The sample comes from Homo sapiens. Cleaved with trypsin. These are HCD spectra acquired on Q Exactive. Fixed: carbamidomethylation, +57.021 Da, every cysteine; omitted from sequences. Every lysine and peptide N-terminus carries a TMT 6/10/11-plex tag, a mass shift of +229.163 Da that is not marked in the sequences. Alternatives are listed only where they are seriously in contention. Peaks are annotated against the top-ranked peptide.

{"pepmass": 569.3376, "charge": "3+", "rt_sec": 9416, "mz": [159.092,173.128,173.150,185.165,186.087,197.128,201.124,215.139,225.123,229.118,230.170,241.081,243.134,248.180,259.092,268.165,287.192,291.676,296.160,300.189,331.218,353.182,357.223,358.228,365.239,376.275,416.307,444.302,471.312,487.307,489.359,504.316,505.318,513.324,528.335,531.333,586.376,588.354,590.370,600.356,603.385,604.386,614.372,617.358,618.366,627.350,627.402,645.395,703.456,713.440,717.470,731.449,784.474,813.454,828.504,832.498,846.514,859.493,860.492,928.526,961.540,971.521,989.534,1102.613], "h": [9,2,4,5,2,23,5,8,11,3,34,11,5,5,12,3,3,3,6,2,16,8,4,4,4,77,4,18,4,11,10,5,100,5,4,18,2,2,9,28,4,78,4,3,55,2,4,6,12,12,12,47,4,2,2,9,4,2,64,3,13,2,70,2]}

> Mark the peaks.
505.318 -> y2, 604.386 -> y3, 376.275 -> y1, 989.534 -> b7, 860.492 -> b6, 618.366 -> b4, 731.449 -> b5, 230.170 -> intact tag, 600.356 -> b4-H2O, 444.302 -> b2, 531.333 -> b3, 331.218 -> b1, 961.540 -> a7, 717.470 -> y4, 703.456 -> a5, 713.440 -> b5-H2O, 259.092 -> int(EE), 241.081 -> int(EE-H2O), 225.123 -> int(LE-H2O), 487.307 -> y2-H2O, 590.370 -> a4, 832.498 -> a6, 215.139 -> int(LE-CO), 243.134 -> int(LE), 513.324 -> b3-H2O, 201.124 -> int(IS), 846.514 -> y5, 416.307 -> a2, 229.118 -> int(VE), 173.128 -> int(IS-CO), 1102.613 -> b8, 971.521 -> b7-H2O, 828.504 -> y5-H2O, 586.376 -> y3-H2O

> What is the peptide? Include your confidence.
TISSLEEIVEK
Match confidence: very strong, 99%

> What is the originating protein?
Transmembrane protein 192 (TMEM192, Q8IY95), residues 227 to 237.

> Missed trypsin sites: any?
None.

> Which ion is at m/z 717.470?
mz=717.470; ion=y4; description=the last 4 residues (IVEK), charge 1+

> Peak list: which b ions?
b1, b2, b3, b4, b5, b6, b7 and b8.